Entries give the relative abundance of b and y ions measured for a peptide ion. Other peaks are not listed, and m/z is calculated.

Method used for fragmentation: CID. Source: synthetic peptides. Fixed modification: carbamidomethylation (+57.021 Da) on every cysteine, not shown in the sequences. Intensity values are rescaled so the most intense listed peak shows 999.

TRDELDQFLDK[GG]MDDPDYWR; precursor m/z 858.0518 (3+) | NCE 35
258.156 20 b2
262.634 10 y3 2+
308.158 20 b5 2+
320.148 10 y4 2+
361.198 70 y2
365.672 30 b6 2+
368.674 30 y5 2+
373.183 70 b3
426.188 30 y6 2+
429.701 10 b7 2+
483.701 30 y7 2+
502.226 90 b4
503.235 80 b8 2+
524.262 200 y3
549.221 20 y8 2+
559.777 40 b9 2+
615.310 160 b5
617.291 60 b10 2+
639.289 100 y4
670.290 220 y9 2+
727.804 170 y10 2+
730.337 370 b6
736.341 999 y5
738.360 180 b11 2+
784.346 230 y11 2+
803.880 210 b12 2+
851.368 20 y6
858.395 20 b7
861.394 90 b13 2+
918.907 300 b14 2+
921.909 60 y13 2+
966.395 340 y7
967.433 140 b15 2+
979.423 100 y14 2+
1005.464 240 b8
1024.947 110 b16 2+
1035.965 80 y15 2+
1097.436 280 y8
1100.486 70 y16 2+
1106.479 70 b17 2+
1118.548 310 b9
1158.000 60 y17 2+
1199.518 90 b18 2+
1233.575 180 b10
1236.050 50 y18 2+
1339.574 80 y9
1454.600 130 y10
1567.685 20 y11

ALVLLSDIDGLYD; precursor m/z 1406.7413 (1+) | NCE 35
510.365 30 b5
597.397 20 b6
712.424 80 b7
810.352 10 y7
825.508 170 b8
897.384 50 y8
940.535 130 b9
997.556 500 b10
1010.468 30 y9
1110.641 999 b11
1123.552 40 y10
1222.620 30 y11
1273.704 759 b12
1335.704 20 y12

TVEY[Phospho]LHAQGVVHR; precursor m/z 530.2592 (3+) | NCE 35
201.123 60 b2
508.791 10 y9 2+
630.306 80 y10 2+
686.280 290 b5
695.395 999 y6